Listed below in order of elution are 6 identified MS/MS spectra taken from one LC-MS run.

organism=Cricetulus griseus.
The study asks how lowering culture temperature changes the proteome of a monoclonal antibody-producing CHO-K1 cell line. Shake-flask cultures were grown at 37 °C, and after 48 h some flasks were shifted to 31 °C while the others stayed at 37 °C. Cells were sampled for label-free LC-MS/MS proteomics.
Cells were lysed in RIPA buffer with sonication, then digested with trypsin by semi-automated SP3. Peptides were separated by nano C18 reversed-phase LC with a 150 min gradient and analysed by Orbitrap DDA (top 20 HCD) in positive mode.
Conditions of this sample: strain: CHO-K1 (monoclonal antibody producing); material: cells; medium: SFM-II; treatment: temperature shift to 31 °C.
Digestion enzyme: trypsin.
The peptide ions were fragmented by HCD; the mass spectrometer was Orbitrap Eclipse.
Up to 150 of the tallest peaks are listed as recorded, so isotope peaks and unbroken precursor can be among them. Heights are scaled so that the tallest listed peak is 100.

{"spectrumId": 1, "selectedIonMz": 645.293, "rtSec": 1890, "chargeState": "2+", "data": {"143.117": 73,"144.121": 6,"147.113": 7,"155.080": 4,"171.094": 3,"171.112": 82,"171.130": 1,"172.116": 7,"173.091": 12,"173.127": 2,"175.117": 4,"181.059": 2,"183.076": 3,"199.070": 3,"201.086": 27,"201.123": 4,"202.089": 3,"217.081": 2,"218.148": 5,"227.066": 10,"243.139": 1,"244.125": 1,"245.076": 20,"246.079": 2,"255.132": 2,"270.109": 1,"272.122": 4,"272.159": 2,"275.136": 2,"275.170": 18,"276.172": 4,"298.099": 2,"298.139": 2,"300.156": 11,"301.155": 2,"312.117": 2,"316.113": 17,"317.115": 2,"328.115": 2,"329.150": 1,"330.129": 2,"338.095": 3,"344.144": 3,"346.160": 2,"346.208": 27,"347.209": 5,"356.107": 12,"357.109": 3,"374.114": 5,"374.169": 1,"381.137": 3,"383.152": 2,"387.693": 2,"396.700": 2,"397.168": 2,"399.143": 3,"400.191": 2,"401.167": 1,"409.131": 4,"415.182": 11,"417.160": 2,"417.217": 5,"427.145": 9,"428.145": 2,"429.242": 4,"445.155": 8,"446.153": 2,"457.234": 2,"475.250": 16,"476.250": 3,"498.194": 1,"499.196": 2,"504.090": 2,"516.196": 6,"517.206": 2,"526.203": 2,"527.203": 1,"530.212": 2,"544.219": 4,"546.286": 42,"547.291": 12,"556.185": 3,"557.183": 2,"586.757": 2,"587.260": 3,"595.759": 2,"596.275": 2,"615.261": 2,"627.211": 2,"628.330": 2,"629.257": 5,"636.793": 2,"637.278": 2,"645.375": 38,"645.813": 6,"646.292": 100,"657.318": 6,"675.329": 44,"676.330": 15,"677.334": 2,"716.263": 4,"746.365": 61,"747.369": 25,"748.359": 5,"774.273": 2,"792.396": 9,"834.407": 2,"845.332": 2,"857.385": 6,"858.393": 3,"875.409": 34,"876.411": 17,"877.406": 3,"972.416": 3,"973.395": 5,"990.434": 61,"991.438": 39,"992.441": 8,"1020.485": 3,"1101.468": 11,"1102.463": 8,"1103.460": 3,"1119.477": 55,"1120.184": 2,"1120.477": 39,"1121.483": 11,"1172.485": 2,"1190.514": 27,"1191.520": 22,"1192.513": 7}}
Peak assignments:
147.113	y1 +K
218.148	y2 +A
275.170	y3 +G
346.208	y4 +A
475.250	y5 +E
546.286	y6 +A
675.329	y7 +E
746.365	y8 +A
875.409	y9 +E
990.434	y10 +D
1119.477	y11 +E
1190.514	y12 +A
595.759	y12++
171.112	b2 +VA
300.156	b3 +E
415.182	b4 +D
544.219	b5 +E
615.261	b6 +A
201.123	y2-NH3
457.234	y5-H2O
657.318	y7-H2O
972.416	y10-H2O
1101.468	y11-H2O
586.757	y12-H2O++
397.168	b4-H2O
143.117	a2
272.159	a3
173.091	internal AE-CO
183.076	internal AE-H2O
201.086	internal AE
217.081	internal ED-CO
227.066	internal ED-H2O
245.076	internal ED
272.122	internal AEA
312.117	internal EAE-H2O
316.113	internal AED
330.129	internal EAE
401.167	internal EAEA
445.155	internal AEDE
144.121	a2 isotope
172.116	b2 isotope
202.089	internal AE isotope
246.079	internal ED isotope
276.172	y3 isotope
317.115	internal AED isotope
347.209	y4 isotope
476.250	y5 isotope
547.291	y6 isotope
676.330	y7 isotope
677.334	y7 2nd isotope
747.369	y8 isotope
876.411	y9 isotope
991.438	y10 isotope
992.441	y10 2nd isotope
1102.463	y11-H2O isotope
1103.460	y11-H2O 2nd isotope
1120.477	y11 isotope
1121.483	y11 2nd isotope
1191.520	y12 isotope
1192.513	y12 2nd isotope
Candidates:
1) VAEDEAEAEAGAK | 99%
PTMs: none | Calculated mass: 1288.5783 Da | Backbone bonds with an ion: 12 of 12

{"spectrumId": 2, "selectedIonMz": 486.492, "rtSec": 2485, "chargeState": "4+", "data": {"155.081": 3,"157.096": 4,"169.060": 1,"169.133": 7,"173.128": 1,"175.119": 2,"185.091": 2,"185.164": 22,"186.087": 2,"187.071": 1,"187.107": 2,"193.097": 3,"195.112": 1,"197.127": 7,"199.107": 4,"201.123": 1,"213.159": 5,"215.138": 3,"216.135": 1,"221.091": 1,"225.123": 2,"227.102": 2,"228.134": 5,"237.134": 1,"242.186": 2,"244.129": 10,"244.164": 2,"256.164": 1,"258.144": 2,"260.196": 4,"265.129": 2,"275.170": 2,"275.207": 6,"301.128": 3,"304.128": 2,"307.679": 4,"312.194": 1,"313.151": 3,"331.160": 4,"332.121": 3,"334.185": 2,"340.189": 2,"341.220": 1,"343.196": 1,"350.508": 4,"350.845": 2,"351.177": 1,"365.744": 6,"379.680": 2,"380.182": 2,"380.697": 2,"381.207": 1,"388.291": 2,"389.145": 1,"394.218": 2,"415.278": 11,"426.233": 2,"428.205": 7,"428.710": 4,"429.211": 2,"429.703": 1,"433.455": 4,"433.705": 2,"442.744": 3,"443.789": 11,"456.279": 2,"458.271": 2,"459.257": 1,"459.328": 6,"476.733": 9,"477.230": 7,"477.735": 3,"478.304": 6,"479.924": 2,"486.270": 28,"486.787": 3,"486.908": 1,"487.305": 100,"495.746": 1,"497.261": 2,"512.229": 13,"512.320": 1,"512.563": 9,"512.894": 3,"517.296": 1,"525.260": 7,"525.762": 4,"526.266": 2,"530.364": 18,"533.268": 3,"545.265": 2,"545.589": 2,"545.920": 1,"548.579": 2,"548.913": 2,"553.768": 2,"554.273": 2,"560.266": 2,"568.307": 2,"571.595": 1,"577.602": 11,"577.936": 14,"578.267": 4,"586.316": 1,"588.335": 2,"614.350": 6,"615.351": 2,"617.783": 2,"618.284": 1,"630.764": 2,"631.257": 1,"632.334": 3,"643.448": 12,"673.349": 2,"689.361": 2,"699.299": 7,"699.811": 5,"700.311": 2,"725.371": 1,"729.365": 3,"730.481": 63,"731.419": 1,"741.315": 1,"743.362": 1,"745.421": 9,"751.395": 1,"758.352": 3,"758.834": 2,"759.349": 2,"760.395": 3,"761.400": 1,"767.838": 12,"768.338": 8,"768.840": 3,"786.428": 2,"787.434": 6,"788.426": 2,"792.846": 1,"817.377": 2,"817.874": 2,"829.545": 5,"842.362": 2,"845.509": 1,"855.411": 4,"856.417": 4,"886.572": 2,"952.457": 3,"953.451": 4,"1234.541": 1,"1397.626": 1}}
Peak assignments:
275.170	y2 +QK
689.361	y5 +ERE
760.395	y6 +A
380.697	y6++
495.746	y8++ +TE
560.266	y9++ +E
1234.541	y10 +D
617.783	y10++
1397.626	y11 +Y
699.299	y11++
767.838	y12++ +H
512.229	y12+++
817.377	y13++ +V
577.602	y14+++ +P
433.455	y14++++
213.159	b2 +LV
258.144	y2-NH3
743.362	y6-NH3
758.834	y12-H2O++
185.164	a2
433.705	y14++++ isotope
512.563	y12+++ isotope
512.894	y12+++ 2nd isotope
577.936	y14+++ isotope
578.267	y14+++ 2nd isotope
618.284	y10++ isotope
761.400	y6 isotope
768.338	y12++ isotope
768.840	y12++ 2nd isotope
817.874	y13++ isotope
Candidates:
1) LVPVHYDETEAEREQK | 99%
PTMs: none | Calculated mass: 1941.9432 Da | Backbone bonds with an ion: 10 of 15
Probably mixed in: SGVSLAALKK (2+), giving b3 244.129, y2 275.207, b4 331.160, y3 388.291, y4 459.328, y5 530.364, b7 586.316, y6 643.448, y7 730.481, y8 829.545, y9 886.572

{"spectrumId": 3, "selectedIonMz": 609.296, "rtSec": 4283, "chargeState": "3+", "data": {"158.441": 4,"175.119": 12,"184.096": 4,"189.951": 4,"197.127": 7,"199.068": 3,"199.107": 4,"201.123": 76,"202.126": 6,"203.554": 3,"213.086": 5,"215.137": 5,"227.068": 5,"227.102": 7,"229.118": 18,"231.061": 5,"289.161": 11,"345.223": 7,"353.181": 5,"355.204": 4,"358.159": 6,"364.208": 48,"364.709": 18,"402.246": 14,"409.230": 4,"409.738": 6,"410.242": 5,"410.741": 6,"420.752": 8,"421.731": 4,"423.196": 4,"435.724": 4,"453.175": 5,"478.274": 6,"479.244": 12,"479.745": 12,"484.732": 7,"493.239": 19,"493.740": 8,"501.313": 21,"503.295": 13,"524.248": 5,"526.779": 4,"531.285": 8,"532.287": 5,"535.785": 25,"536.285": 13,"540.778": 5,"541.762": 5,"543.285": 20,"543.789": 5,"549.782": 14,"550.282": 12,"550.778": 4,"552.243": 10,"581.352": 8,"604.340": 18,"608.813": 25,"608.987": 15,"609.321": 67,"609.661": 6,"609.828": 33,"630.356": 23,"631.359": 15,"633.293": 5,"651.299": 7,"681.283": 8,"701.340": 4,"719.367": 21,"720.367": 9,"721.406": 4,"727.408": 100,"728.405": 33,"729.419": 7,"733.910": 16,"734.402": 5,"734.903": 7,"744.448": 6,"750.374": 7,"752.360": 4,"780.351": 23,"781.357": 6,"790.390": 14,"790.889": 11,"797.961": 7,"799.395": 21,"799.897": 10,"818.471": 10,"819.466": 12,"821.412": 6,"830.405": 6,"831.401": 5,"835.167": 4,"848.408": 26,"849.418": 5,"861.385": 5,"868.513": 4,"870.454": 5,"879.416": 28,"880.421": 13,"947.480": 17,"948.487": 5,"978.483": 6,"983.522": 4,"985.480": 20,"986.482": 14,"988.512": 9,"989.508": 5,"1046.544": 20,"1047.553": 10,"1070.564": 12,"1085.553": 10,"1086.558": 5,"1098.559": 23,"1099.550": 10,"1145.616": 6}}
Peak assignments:
175.119	y1 +R
289.161	y2 +N
402.246	y3 +L
503.295	y4 +T
604.340	y5 +T
719.367	y6 +D
848.408	y7 +E
947.480	y8 +V
1046.544	y9 +V
1145.616	y10 +V
799.395	y14++
229.118	b2 +DL
358.159	b3 +E
681.283	b6 +ADH
780.351	b7 +V
879.416	b8 +V
978.483	b9 +V
830.405	y7-H2O
790.390	y14-H2O++
201.123	a2
752.360	a7
423.196	internal ADHV
453.175	internal EADH
202.126	a2 isotope
720.367	y6 isotope
781.357	b7 isotope
790.889	y14-H2O++ isotope
799.897	y14++ isotope
831.401	y7-H2O isotope
849.418	y7 isotope
880.421	b8 isotope
948.487	y8 isotope
1047.553	y9 isotope
Candidates:
1) DLEADHVVVEDTTLNR | 90%
PTMs: none | Calculated mass: 1824.8854 Da | Backbone bonds with an ion: 12 of 15

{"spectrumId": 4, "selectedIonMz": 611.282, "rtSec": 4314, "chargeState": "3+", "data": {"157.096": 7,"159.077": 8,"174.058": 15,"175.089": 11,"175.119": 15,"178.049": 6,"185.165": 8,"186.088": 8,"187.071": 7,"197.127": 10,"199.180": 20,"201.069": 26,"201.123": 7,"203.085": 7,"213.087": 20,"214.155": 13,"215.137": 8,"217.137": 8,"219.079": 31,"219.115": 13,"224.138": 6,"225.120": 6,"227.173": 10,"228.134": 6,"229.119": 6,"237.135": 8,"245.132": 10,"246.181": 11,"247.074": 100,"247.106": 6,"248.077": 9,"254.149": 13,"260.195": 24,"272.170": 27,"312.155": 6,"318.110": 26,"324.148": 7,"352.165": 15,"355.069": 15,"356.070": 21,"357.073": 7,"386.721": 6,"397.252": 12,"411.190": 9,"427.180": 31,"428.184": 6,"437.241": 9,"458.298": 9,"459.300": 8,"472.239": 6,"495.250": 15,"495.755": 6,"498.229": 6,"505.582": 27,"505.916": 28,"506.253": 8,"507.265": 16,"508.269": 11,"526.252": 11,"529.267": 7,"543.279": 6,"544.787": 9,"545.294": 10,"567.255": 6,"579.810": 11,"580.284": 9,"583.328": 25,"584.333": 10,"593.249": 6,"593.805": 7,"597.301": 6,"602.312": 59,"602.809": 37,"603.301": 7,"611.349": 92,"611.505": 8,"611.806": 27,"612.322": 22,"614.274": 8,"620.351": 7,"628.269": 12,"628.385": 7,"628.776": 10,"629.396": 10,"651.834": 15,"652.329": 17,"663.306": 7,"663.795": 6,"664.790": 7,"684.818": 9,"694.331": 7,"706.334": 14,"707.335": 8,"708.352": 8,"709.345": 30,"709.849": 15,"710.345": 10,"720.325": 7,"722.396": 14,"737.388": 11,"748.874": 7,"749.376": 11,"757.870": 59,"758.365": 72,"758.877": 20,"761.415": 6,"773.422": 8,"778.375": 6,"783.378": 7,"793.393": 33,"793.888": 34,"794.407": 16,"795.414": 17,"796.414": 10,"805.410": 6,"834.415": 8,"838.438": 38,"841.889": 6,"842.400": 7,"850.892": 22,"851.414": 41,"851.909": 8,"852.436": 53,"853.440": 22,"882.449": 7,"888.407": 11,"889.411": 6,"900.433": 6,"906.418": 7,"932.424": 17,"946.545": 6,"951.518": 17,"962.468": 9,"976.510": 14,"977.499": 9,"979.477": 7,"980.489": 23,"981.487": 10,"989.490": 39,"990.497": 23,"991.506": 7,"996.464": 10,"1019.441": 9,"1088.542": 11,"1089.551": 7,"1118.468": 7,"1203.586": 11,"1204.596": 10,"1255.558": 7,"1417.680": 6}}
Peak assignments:
260.195	y2 +LK
397.252	y3 +H
583.328	y4 +W
795.414	y6 +PD
852.436	y7 +G
989.490	y8 +H
495.250	y8++
1088.542	y9 +V
544.787	y9++
1203.586	y10 +D
651.834	y11++ +V
1417.680	y12 +D
709.345	y12++
757.870	y13++ +P
505.582	y13+++
793.393	y14++ +A
850.892	y15++ +D
247.074	b2 +MD
318.110	b3 +A
778.375	y6-NH3
834.415	y7-H2O
748.874	y13-H2O++
841.889	y15-H2O++
842.400	y15-NH3++
1019.441	b10-H2O
219.079	a2
312.155	internal PDV
427.180	internal PDVD
526.252	internal PDVDV
663.306	internal PDVDVH
248.077	b2 isotope
428.184	internal PDVD isotope
495.755	y8++ isotope
505.916	y13+++ isotope
506.253	y13+++ 2nd isotope
545.294	y9++ isotope
584.333	y4 isotope
709.849	y12++ isotope
710.345	y12++ 2nd isotope
749.376	y13-H2O++ isotope
758.365	y13++ isotope
793.888	y14++ isotope
796.414	y6 isotope
853.440	y7 isotope
990.497	y8 isotope
991.506	y8 2nd isotope
1089.551	y9 isotope
1204.596	y10 isotope
Candidates:
1) MDAPDVDVHGPDWHLK | 99%
PTMs: none | Calculated mass: 1830.8359 Da | Backbone bonds with an ion: 13 of 15

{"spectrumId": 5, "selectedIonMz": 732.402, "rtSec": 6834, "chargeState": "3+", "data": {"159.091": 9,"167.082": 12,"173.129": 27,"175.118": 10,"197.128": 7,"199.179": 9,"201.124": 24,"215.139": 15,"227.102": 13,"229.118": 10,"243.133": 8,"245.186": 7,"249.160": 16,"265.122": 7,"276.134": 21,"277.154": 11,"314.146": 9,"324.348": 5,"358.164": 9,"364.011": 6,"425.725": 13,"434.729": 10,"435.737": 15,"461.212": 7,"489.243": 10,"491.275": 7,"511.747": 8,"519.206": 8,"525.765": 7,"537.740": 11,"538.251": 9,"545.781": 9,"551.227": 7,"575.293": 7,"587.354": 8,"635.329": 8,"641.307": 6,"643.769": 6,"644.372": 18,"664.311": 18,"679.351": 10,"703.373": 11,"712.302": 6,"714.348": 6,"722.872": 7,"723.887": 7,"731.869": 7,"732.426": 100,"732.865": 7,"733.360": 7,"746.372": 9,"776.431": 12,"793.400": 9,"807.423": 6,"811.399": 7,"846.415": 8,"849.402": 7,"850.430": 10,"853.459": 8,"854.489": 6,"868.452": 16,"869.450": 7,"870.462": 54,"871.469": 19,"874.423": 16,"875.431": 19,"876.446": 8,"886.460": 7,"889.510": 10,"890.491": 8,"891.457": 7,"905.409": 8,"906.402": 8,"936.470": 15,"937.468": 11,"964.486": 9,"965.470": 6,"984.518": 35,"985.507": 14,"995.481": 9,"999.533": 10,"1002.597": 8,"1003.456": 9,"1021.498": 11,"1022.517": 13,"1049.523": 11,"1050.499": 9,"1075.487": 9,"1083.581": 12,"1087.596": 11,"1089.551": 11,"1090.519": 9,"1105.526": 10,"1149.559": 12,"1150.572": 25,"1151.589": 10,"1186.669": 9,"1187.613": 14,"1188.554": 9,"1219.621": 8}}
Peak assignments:
175.118	y1 +R
587.354	y5
644.372	y6 +G
870.462	y8 +PE
435.737	y8++
984.518	y9 +N
1083.581	y10 +V
358.164	b3 +QTQ
886.460	b8
999.533	b9 +L
868.452	b8-H2O
869.450	b8-H2O isotope
871.469	y8 isotope
Candidates:
1) QTQLNLSTLLVNPEGPTLTR | 90%
PTMs: none | Calculated mass: 2194.1957 Da | Backbone bonds with an ion: 9 of 19

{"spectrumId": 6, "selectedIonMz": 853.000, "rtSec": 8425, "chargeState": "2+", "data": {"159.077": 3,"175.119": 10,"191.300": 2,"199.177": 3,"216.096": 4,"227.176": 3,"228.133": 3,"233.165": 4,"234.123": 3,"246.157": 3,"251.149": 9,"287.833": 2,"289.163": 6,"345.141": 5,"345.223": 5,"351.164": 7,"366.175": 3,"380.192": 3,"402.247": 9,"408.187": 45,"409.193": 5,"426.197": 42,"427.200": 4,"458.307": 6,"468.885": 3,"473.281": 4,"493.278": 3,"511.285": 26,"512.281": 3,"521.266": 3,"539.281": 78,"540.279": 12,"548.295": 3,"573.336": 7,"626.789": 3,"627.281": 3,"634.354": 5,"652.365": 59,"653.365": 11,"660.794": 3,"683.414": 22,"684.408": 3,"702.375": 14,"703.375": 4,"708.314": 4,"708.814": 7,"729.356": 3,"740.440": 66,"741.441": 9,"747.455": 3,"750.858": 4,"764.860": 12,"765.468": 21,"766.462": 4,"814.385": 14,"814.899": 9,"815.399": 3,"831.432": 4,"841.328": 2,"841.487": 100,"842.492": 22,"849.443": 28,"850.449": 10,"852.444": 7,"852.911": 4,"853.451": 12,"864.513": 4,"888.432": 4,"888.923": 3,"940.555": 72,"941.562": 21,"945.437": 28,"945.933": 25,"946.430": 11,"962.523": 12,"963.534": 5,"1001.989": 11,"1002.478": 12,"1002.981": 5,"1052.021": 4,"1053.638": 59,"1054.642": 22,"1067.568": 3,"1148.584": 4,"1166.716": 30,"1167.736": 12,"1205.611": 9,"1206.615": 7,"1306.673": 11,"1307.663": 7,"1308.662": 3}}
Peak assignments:
175.119	y1 +R
289.163	y2 +N
402.247	y3 +L
473.281	y4 +A
683.414	y6 +PL
740.440	y7 +G
841.487	y8 +T
940.555	y9 +V
1053.638	y10 +L
1166.716	y11 +L
426.197	b5
539.281	b6 +L
652.365	b7 +L
864.513	b9 +LV
351.164	b4-H2O
408.187	b5-H2O
521.266	b6-H2O
634.354	b7-H2O
511.285	a6
159.077	internal TG
227.176	internal LL
228.133	internal LN
409.193	b5-H2O isotope
427.200	b5 isotope
653.365	b7 isotope
741.441	y7 isotope
842.492	y8 isotope
941.562	y9 isotope
1054.642	y10 isotope
Candidates:
1) [Gln->pyro-Glu]-QLGSGLLLVTGPLALNR | 99%
PTMs: cyclisation to pyroglutamate on the N-terminus | Calculated mass: 1703.9934 Da | Backbone bonds with an ion: 11 of 16